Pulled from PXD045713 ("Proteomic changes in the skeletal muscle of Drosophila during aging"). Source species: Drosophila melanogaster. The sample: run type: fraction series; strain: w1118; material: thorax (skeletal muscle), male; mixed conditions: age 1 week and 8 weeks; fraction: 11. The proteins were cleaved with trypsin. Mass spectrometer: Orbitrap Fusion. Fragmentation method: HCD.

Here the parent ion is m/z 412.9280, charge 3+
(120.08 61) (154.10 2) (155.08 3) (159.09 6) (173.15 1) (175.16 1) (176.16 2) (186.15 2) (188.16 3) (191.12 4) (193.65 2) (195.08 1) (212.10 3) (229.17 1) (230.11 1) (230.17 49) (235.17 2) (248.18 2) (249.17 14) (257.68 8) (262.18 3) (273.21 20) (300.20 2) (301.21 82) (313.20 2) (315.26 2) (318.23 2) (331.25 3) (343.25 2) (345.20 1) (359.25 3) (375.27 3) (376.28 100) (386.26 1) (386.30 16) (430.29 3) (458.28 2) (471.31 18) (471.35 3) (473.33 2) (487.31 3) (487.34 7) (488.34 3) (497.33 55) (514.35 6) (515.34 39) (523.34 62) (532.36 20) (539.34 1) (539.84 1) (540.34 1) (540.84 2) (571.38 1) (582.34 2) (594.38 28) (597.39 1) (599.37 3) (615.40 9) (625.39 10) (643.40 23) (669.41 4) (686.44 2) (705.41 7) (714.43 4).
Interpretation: (+229.16)-TLAQAFK(+229.16) [0.55] / something unlisted [0.45]
Neutral mass: 1235.762 Da
Ions assigned: 376.28: y1+; 523.34: y2+; 120.08: imm. F; 497.33: b3-H2O+; 230.17: whole tag; 515.34: b3+; 594.38: y3+; 643.40: b4+; 625.39: b4-H2O+; 615.40: a4+; 487.34: a3+; 705.41: y4-NH3+; 714.43: b5+; 359.25: y1-NH3+; 262.18: y2++; 686.44: a5+